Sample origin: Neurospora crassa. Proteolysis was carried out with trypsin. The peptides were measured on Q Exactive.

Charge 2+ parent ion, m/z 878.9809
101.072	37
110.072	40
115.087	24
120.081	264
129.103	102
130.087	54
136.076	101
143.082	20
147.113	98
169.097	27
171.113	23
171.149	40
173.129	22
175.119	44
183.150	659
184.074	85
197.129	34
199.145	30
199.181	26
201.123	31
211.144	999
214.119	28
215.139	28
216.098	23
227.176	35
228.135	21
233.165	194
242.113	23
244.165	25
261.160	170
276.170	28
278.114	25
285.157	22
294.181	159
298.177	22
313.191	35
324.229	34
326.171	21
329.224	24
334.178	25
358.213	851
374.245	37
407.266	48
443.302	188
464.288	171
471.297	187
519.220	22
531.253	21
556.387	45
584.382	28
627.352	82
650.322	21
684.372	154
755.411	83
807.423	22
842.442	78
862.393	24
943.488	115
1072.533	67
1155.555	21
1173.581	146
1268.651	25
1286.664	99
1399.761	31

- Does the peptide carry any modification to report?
  None to report.

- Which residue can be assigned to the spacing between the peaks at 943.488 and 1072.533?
  The spacing of 129.045 matches glutamate (E), whose residue mass is 129.043.

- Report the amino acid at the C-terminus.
  K (lysine).

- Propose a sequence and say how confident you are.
  PLFILTETSAGYGLFK (confident, 99%)

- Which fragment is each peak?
  147.113 -> y1, 294.181 -> y2, 407.266 -> y3, 464.288 -> y4, 627.352 -> y5, 684.372 -> y6, 755.411 -> y7, 842.442 -> y8, 943.488 -> y9, 1072.533 -> y10, 1173.581 -> y11, 1286.664 -> y12, 1399.761 -> y13, 211.144 -> b2, 358.213 -> b3, 471.297 -> b4, 584.382 -> b5, 129.103 -> y1-H2O, 130.087 -> y1-NH3, 276.170 -> y2-H2O, 1268.651 -> y12-H2O, 183.150 -> a2, 443.302 -> a4, 556.387 -> a5, 171.113 -> internal-GL, 197.129 -> internal-LT-H2O, 199.181 -> internal-IL-CO, 215.139 -> internal-LT, 216.098 -> internal-SAG, 227.176 -> internal-IL, 233.165 -> internal-LF-CO, 261.160 -> internal-LF, 278.114 -> internal-GYG, 334.178 -> internal-YGL, 374.245 -> internal-LFI, 120.081 -> imm(F), 136.076 -> imm(Y)

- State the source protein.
  Nucleolar protein 58 (nop-58, Q8X066), residues 2 to 17.